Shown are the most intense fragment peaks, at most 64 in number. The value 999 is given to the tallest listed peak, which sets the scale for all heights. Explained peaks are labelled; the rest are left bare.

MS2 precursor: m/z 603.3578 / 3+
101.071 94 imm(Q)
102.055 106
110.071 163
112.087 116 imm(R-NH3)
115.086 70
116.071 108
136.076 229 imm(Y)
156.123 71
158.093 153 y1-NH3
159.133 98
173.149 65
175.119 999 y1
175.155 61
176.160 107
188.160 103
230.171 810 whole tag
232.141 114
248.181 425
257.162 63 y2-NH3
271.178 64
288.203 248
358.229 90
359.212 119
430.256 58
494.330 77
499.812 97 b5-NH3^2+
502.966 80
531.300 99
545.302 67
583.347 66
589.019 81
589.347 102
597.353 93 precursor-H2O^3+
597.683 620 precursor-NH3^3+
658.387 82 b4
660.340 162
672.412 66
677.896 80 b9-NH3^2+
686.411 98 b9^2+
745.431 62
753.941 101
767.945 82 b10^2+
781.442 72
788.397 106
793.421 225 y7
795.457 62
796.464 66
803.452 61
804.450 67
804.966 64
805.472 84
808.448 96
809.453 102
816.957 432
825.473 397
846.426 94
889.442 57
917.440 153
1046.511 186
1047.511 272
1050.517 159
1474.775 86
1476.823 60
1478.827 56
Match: [+229.1629]-SGQRK[+229.1629]PATSYVR
Confidence: good, 90%
Calculated monoisotopic mass: 1807.0470 Da
Precursor error: +2.5 ppm
Matched intensity: 40%
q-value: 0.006
Residues whose order the peaks leave open: S1-R4, P6-S9

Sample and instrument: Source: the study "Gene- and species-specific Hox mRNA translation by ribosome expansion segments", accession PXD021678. Sample: Mus musculus. Experimental condition: strain: C3H/10T1/2; material: cell lysate; extract: 4xS1m aptamer RNA pulldown, RNase A eluate. The peptides result from digestion with trypsin. Fragment spectra were generated by HCD and measured on LTQ Orbitrap Elite.